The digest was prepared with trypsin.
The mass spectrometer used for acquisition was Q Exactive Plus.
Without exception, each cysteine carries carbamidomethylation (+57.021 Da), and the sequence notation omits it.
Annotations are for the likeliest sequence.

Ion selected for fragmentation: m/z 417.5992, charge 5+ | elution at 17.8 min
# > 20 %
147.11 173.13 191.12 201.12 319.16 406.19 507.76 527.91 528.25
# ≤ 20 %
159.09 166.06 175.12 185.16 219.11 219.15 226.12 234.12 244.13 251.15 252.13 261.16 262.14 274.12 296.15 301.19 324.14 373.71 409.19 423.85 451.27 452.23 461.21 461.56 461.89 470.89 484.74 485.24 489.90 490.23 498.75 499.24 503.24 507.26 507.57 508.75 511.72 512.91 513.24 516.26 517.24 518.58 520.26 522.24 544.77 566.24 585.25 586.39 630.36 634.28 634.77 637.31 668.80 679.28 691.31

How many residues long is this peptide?
Length: 19 residues.

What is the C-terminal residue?
Lysine, symbol K.

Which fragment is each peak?
147.11 = y(1), 159.09 = W immonium, 173.13 = a(2), 201.12 = b(2), 244.13 = y(2)-H2O, 251.15 = int(IH), 252.13 = y(5)++, 262.14 = y(2), 296.15 = int(HW-CO), 319.16 = y(3), 324.14 = int(HW), 406.19 = y(4), 451.27 = b(4), 461.21 = int(HWH), 470.89 = b(12)+++, 485.24 = y(5)-H2O, 489.90 = b(13)+++, 490.23 = b(13)+++ iso1, 503.24 = y(5), 527.91 = b(14)+++, 528.25 = b(14)+++ iso1, 544.77 = b(9)++, 637.31 = b(11)++

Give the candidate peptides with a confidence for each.
SLIHWHEGQANHGNPSGDK
Match confidence: 0.99
Runners-up: n/a